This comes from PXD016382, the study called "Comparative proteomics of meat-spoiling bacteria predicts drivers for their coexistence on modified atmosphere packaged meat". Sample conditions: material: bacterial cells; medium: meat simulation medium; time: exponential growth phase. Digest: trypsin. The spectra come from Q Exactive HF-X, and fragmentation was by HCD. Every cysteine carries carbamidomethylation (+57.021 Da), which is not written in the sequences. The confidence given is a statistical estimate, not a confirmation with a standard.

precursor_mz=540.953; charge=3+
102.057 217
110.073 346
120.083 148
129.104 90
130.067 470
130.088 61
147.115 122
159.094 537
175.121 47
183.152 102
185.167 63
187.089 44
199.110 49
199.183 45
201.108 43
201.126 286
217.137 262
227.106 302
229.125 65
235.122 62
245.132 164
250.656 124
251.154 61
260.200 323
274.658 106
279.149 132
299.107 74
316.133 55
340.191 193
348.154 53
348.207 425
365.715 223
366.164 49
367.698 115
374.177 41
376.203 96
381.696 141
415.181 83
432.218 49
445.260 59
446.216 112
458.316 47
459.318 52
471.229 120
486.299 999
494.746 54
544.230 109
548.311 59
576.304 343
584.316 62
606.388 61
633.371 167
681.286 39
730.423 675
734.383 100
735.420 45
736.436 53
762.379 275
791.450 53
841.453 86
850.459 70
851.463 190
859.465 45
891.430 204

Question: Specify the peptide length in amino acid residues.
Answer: It has 13 residues.

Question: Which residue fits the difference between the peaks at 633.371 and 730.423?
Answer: Gap: 97.052 | Match: proline (P) | Residue mass: 97.053

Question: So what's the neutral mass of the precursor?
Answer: Mass (neutral) 1619.837 Da, computed as (m/z − 1.00728) × 3.

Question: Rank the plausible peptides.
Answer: PIHPMWEPFPEIK
Chance of being right: 0.99
Runners-up: -

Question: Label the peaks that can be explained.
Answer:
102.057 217 imm E
110.073 346 imm H
120.083 148 imm F
129.104 90 y(1)-H2O
130.067 470 none
130.088 61 y(1)-NH3
147.115 122 y(1)
159.094 537 imm W
175.121 47 none
183.152 102 a(2)
185.167 63 none
187.089 44 none
199.110 49 internal EP-CO
199.183 45 none
201.108 43 none
201.126 286 none
217.137 262 internal PF-CO
227.106 302 internal EP
229.125 65 none
235.122 62 internal HP
245.132 164 internal PF
250.656 124 none
251.154 61 internal IH
260.200 323 y(2)
274.658 106 none
279.149 132 none
299.107 74 none
316.133 55 internal WE
340.191 193 internal PEI
348.154 53 none
348.207 425 b(3)
365.715 223 y(6)²⁺
366.164 49 internal HPM
367.698 115 none
374.177 41 internal EPF
376.203 96 none
381.696 141 b(6)²⁺
415.181 83 none
432.218 49 none
445.260 59 b(4)
446.216 112 b(7)²⁺
458.316 47 none
459.318 52 none
471.229 120 internal EPFP
486.299 999 y(4)
494.746 54 b(8)²⁺
544.230 109 internal PMWE
548.311 59 a(5)
576.304 343 b(5)
584.316 62 internal PFPEI
606.388 61 none
633.371 167 y(5)
681.286 39 none
730.423 675 y(6)
734.383 100 none
735.420 45 none
736.436 53 none
762.379 275 b(6)
791.450 53 none
841.453 86 y(7)-H2O
850.459 70 none
851.463 190 none
859.465 45 y(7)
891.430 204 b(7)